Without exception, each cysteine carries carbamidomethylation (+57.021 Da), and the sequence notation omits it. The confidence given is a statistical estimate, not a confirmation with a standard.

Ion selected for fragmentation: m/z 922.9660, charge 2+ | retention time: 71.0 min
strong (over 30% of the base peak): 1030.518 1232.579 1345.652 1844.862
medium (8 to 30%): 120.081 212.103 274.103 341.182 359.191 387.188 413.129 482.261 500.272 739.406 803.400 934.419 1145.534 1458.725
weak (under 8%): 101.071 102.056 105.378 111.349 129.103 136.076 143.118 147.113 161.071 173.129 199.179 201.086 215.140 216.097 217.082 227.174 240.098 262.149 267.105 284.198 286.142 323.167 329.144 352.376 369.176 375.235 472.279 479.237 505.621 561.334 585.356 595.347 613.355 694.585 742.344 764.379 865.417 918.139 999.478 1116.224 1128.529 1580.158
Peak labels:
262.149: y2+ +SR
375.235: y3+ +L
561.334: y5+ +SV
1030.518: y9+
1145.534: y10+ +D
1232.579: y11+ +S
1345.652: y12+ +L
1458.725: y13+ +L
217.082: b2+ +TN(deam)
274.103: b3+ +G
387.188: b4+ +I
500.272: b5+ +L
613.355: b6+ +L
1128.529: y10-NH3+
369.176: b4-H2O+
482.261: b5-H2O+
595.347: b6-H2O+
359.191: a4+
472.279: a5+
585.356: a6+
199.179: internal-IL-CO
227.174: internal-IL
284.198: internal-GIL
286.142: internal-N(deam)GI
101.071: immonium Q
102.056: immonium E
Peptide: TN(deam)GILLSDPEQDSVLSR, probability 0.98
Modified residues: deamidation on N2; Formula: C77H129N21O31; Calculated monoisotopic mass: 1843.9163 Da; Mass error: +0.6 ppm; Cleavages seen: 10 of 16; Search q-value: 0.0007; From protein: GH12158p (anon-WO0140519.42, Q9VFT7); Species: Drosophila melanogaster; Neutral mass: 1843.917 Da; Order not shown by the fragments: T1-N2, P9-D12, S13-V14, S16-R17

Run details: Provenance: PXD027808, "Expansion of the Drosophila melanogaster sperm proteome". Sample organism: Drosophila melanogaster. Sample conditions: strain: w1118; material: sperm from seminal vesicles; time: 7 days old; medium: cornmeal medium. The protease used was trypsin. The peptides were measured on Q Exactive.